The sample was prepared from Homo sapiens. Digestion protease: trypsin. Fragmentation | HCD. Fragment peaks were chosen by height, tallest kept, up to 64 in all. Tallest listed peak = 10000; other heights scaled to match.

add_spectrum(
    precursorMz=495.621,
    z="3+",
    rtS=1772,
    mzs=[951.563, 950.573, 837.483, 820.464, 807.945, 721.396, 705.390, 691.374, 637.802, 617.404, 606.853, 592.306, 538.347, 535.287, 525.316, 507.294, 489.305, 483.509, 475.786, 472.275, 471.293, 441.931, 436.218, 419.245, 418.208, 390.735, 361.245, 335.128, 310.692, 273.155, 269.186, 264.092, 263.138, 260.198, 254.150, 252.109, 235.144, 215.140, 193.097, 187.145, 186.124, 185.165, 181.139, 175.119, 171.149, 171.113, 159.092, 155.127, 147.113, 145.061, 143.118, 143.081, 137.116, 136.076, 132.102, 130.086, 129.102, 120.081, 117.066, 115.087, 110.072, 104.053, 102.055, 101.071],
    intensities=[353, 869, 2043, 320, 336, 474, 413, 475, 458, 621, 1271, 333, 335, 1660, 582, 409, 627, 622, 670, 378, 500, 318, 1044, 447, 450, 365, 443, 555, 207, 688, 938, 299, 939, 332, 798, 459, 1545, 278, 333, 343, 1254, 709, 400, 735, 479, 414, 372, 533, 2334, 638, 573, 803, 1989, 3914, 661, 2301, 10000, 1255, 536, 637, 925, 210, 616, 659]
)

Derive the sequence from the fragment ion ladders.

In neutral form, the 3+ precursor at m/z 495.621 has a mass of 1483.841 Da.

Reading the y ions from the C-terminus, with water plus a proton (19.018) as the start:
y1 147.113: +128.095 = K
y2 260.198: +113.085 = L/I
y3 361.245: +101.047 = T
y4 489.305: +128.060 = Q
y5 617.404: +128.099 = K
y7 837.483: +220.079 = possibly G + Y (order not shown)
y8 950.573: +113.090 = L/I
Remainder from the last y ion to MH+: 534.28 = an unresolved gap

We read the b series from the N-terminus, starting from a proton (1.007):
b2 145.061: +144.054 = possibly G + S (order not shown)
b3 273.155: +128.094 = K
b4 436.218: +163.063 = Y
b5 535.287: +99.069 = V
b7 705.390: +170.103 = possibly A + V, or G + L/I (order not shown)

Given the precursor mass, the b ion at 705.390 and the y ion at 837.483 break bonds that are 57.02 apart: G
Given the precursor mass, the b ion at 705.390 and the y ion at 617.404 break bonds that are 163.06 apart: Y

Combined: [gap 144.054]KYVLGYKQTLK. These steps give only the mass of each gap. L stands for leucine or isoleucine, which have the same mass.

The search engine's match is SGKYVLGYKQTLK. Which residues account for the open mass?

Gap 144.054 -> SG (144.053)
Peptide mass: 1483.840 Da (calculated).

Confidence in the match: 99%
Peak assignments: 101.071 [imm. Q], 117.066 [a2], 129.102 [y1-H2O], 130.086 [y1-NH3], 136.076 [imm. Y], 143.118 [LG-CO internal], 145.061 [b2], 147.113 [y1], 171.113 [LG internal], 186.124 [GK internal], 187.145 [TL-CO internal], 215.140 [TL internal], 235.144 [YV-CO internal], 260.198 [y2], 263.138 [YV internal], 273.155 [b3], 361.245 [y3], 390.735 [y6 2+], 418.208 [b4-H2O], 419.245 [y7 2+], 436.218 [b4], 471.293 [y4-H2O], 472.275 [y4-NH3], 475.786 [y8 2+], 489.305 [y4], 507.294 [a5], 525.316 [y9 2+], 535.287 [b5], 606.853 [y10 2+], 617.404 [y5], 705.390 [b7], 820.464 [y7-NH3], 837.483 [y7], 950.573 [y8]